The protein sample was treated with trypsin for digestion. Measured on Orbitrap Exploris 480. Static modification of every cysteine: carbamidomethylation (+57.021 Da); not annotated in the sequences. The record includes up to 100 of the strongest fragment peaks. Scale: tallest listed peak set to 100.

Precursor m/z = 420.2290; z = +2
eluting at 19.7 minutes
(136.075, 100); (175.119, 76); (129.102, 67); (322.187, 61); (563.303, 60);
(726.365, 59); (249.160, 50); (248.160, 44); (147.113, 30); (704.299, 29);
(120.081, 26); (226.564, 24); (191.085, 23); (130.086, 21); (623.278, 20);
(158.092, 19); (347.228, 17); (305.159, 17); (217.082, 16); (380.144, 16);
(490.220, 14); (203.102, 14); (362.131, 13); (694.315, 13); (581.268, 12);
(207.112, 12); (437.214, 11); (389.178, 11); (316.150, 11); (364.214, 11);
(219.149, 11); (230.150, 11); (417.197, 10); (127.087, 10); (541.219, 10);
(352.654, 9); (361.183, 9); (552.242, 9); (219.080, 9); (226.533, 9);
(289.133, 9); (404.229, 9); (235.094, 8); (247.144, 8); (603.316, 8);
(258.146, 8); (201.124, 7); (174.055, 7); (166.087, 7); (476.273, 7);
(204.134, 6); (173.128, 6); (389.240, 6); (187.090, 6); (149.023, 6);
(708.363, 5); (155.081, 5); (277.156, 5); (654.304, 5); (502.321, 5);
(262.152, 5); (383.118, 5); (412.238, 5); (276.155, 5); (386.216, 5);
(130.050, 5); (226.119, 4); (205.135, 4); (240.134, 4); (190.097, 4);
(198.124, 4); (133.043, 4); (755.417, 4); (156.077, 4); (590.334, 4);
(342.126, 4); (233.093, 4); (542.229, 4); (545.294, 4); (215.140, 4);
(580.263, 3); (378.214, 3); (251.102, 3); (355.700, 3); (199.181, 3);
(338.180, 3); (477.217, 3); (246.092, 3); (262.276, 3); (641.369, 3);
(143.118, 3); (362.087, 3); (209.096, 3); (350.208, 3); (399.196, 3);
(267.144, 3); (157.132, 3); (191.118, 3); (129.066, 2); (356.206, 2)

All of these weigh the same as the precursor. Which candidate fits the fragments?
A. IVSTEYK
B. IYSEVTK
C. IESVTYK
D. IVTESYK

The answer is B.

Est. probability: 99%
Identified fragments: 129.102 y1-H2O+, 130.086 y1-NH3+, 136.075 imm. Y, 147.113 y1+, 230.150 y2-H2O+, 248.160 y2+, 249.160 a2+, 277.156 b2+, 316.150 internal SEV, 347.228 y3+, 362.131 internal YSE-H2O, 380.144 internal YSE, 417.197 internal SEVT, 476.273 y4+, 545.294 y5-H2O+, 563.303 y5+, 726.365 y6+